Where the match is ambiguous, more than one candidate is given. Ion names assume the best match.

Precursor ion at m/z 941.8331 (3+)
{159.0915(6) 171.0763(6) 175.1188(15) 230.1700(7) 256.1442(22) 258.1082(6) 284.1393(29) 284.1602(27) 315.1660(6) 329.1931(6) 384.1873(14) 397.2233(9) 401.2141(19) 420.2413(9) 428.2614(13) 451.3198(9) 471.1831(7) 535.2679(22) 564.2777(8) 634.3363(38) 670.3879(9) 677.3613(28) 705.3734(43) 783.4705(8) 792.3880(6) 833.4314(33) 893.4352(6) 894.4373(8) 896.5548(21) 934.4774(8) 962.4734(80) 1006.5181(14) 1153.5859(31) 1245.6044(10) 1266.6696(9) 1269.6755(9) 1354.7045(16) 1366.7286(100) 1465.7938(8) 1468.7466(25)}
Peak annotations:
ion	m/z
y13	1366.7286
b6	962.4734
b4	705.3734
b3	634.3363
b5	833.4314
int(PW)	284.1393
int(PW-CO)	256.1442
b2	535.2679
y8	896.5548
y1	175.1188
y4	428.2614
b8	1245.6044
int(PWL)	397.2233
b1	420.2413
y12	1269.6755
y6	670.3879
y14	1465.7938
a6	934.4774
y7	783.4705
int(PGSND)	471.1831
W immonium	159.0915
int(QE)	258.1082
y3	329.1931
Putative peptide: [TMTpro]-DDVAQEPWLVPGSNDLLLEVGPR, very strong
Formula: C120[13C]7H200N30[15N]2O40 | Theoretical neutral mass: 2822.4775 Da | Mass error: -0.0 ppm | Explained intensity: 68% | Bond coverage: 16 of 22 | Measured neutral mass: 2822.477 Da | Stretches of unproven order: P7-W8, G12-D15, L18-E19, G21-P22

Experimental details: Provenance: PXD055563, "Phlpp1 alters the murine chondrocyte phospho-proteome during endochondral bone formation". Taxonomy: Mus musculus. Sample conditions: material: chondrocytes; extract: total protein (unenriched); fraction: 07. Cleaved with trypsin. The mass spectrometer used for acquisition was Orbitrap Fusion Lumos.